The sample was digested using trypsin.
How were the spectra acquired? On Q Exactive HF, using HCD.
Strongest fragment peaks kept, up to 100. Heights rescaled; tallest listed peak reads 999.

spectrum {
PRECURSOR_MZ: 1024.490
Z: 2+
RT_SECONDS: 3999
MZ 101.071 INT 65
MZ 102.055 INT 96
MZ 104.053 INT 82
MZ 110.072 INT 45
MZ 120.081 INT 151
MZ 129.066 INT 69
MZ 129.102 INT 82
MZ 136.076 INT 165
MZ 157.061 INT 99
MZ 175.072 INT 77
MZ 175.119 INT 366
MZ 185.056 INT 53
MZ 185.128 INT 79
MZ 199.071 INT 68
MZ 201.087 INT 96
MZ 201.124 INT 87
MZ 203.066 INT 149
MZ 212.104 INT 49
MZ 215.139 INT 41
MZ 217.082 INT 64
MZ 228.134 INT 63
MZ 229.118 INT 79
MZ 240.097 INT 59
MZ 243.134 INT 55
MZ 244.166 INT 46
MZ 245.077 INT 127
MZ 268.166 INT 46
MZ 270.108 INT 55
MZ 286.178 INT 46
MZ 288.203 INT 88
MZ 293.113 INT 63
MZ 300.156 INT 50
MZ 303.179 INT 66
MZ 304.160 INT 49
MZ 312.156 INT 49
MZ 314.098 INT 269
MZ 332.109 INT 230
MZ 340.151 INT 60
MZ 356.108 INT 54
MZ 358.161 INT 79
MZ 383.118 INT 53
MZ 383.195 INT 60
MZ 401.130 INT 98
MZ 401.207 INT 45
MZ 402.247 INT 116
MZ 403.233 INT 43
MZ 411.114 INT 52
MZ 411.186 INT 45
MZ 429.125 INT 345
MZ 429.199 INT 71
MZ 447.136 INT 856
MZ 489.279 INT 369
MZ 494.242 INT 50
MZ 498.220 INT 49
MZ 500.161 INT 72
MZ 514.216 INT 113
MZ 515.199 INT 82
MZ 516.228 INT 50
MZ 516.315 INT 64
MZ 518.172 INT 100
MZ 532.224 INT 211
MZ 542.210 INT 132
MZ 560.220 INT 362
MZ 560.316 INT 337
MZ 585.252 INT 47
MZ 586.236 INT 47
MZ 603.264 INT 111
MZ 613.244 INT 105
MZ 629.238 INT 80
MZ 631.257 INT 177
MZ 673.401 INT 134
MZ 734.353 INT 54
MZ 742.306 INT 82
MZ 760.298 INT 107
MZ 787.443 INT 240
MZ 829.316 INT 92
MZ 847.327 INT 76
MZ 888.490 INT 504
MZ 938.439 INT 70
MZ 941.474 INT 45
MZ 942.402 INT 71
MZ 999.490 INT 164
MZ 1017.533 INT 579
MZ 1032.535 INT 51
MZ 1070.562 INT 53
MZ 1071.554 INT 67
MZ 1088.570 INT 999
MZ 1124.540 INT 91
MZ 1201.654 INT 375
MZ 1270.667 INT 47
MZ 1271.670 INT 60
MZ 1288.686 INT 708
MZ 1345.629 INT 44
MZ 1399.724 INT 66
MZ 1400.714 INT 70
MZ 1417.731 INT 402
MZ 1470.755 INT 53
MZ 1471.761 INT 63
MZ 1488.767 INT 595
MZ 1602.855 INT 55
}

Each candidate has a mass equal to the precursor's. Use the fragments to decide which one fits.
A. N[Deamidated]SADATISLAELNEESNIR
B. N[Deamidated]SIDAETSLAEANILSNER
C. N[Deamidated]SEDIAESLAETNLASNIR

The peptide is N[Deamidated]SEDIAESLAETNLASNIR (C).

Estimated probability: 99%
Ion assignments:
* 102.055 = immonium E
* 175.072 = a2
* 175.119 = y1
* 185.056 = b2-H2O
* 185.128 = int(IA)
* 199.071 = int(SE-H2O)
* 201.087 = int(AE)
* 201.124 = int(SL)
* 203.066 = b2
* 217.082 = int(SE)
* 228.134 = int(NL)
* 229.118 = int(DI)
* 245.077 = int(ED)
* 288.203 = y2
* 300.156 = int(DIA)
* 314.098 = b3-H2O
* 332.109 = b3
* 340.151 = int(EDI-H2O)
* 358.161 = int(EDI)
* 402.247 = y3
* 429.125 = b4-H2O
* 429.199 = int(EDIA)
* 447.136 = b4
* 489.279 = y4
* 532.224 = a5
* 542.210 = b5-H2O
* 560.220 = b5
* 560.316 = y5
* 603.264 = a6
* 613.244 = b6-H2O
* 631.257 = b6
* 673.401 = y6
* 760.298 = b7
* 787.443 = y7
* 829.316 = b8-H2O
* 847.327 = b8
* 888.490 = y8
* 942.402 = b9-H2O
* 1017.533 = y9
* 1070.562 = y10-H2O
* 1088.570 = y10
* 1201.654 = y11
* 1270.667 = y12-H2O
* 1271.670 = y12-NH3
* 1288.686 = y12
* 1399.724 = y13-H2O
* 1400.714 = y13-NH3
* 1417.731 = y13
* 1470.755 = y14-H2O
* 1471.761 = y14-H2O+i
* 1488.767 = y14